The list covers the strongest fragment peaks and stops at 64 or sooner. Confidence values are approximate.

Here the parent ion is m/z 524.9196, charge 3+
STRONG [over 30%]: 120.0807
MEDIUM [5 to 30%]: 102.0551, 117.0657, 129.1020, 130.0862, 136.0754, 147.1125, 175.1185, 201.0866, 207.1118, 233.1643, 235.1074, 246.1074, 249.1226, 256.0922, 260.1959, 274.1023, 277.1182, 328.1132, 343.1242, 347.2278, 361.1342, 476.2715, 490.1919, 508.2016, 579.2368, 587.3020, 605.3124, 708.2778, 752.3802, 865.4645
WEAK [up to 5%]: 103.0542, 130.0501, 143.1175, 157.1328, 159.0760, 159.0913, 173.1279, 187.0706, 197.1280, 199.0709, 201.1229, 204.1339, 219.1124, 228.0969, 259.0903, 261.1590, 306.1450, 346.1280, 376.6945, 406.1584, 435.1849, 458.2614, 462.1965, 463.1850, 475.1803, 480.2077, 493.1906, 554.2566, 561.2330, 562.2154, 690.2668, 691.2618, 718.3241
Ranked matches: {"[Carbamidomethyl]-SESFAELFEESLK": "65%", "SE[Carbamidomethyl]SFAELFEESLK": "5%"}
Marked peaks, taking the likeliest candidate:
147.1125 y(1)
260.1959 y(2)
347.2278 y(3)
476.2715 y(4)
605.3124 y(5)
752.3802 y(6)
376.6945 y(6)^2
865.4645 y(7)
274.1023 b(2)
361.1342 b(3)
508.2016 b(4)
579.2368 b(5)
708.2778 b(6)
129.1020 y(1)-18
130.0862 y(1)-17
458.2614 y(4)-18
587.3020 y(5)-18
256.0922 b(2)-18
343.1242 b(3)-18
490.1919 b(4)-18
561.2330 b(5)-18
690.2668 b(6)-18
117.0657 a(1)
246.1074 a(2)
480.2077 a(4)
173.1279 internal-SL-28
201.0866 internal-AE
201.1229 internal-SL
207.1118 internal-SF-28
219.1124 internal-FA
233.1643 internal-LF-28
235.1074 internal-SF
249.1226 internal-FE-28
259.0903 internal-EE
261.1590 internal-LF
277.1182 internal-FE
306.1450 internal-SFA
406.1584 internal-FEE
435.1849 internal-ESFA
493.1906 internal-FEES
102.0551 imm. E
120.0807 imm. F

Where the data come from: Proteins were cut into peptides with trypsin. Which instrument and fragmentation? Q Exactive HF and HCD.